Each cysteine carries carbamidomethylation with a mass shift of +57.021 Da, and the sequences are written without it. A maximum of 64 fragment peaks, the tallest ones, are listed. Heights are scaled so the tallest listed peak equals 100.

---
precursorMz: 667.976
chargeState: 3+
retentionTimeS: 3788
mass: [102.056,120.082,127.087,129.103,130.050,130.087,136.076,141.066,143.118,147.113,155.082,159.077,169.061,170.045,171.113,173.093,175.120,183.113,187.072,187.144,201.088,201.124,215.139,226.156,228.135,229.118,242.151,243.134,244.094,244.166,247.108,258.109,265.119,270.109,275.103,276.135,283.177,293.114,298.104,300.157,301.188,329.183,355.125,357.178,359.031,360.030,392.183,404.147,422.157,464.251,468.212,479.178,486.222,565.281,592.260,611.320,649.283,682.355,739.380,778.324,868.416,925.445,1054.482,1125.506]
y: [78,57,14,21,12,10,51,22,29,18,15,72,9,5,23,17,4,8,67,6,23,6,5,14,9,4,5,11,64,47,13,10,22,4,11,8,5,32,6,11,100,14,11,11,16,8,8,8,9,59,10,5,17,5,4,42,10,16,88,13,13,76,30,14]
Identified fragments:
y3	301.188
y7	739.380
Imm-E	102.056
y9	925.445
a2	159.077
b2	187.072
b3	244.094
y4	464.251
Imm-F	120.082
Imm-Y	136.076
y2	244.166
y5	611.320
int(EY)	293.114
y10	1054.482
int(GL-CO)	143.118
int(GL)	171.113
int(AE)	201.088
int(EY-CO)	265.119
y1-H2O	129.103
y1	147.113
int(AE-CO)	173.093
b5	486.222
y6	682.355
int(GP)	155.082
a4	329.183
int(GP-CO)	127.087
y2-H2O	226.156
y8	868.416
b7	778.324
int(EY-H2O)	275.103
int(LE)	243.134
b4	357.178
int(GLE)	300.157
y1-NH3	130.087
int(AEG)	258.109
b6	649.283
b5-H2O	468.212
b2-H2O	169.061
int(EYE)	422.157
int(EYE-H2O)	404.147
int(YEV)	392.183
int(GAF)	276.135
int(EV-CO)	201.124
int(AGL)	242.151
y3-H2O	283.177
int(LE-CO)	215.139
int(EV)	229.118
Interpretation: DAGLEYEVAEGEGAFYGPK
Confidence: secure, 99%
Chemical formula: C90H128N20O32
Calculated monoisotopic mass: 2000.9004 Da
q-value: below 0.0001
Measured neutral mass: 2000.906 Da

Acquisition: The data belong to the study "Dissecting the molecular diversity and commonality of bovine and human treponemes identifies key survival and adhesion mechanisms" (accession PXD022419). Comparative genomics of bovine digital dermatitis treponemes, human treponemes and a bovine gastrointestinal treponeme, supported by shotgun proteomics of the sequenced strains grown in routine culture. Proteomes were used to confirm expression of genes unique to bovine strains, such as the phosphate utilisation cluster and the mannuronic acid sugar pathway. The sample: material: cell pellet. The protease here was trypsin. Data were collected on Q Exactive.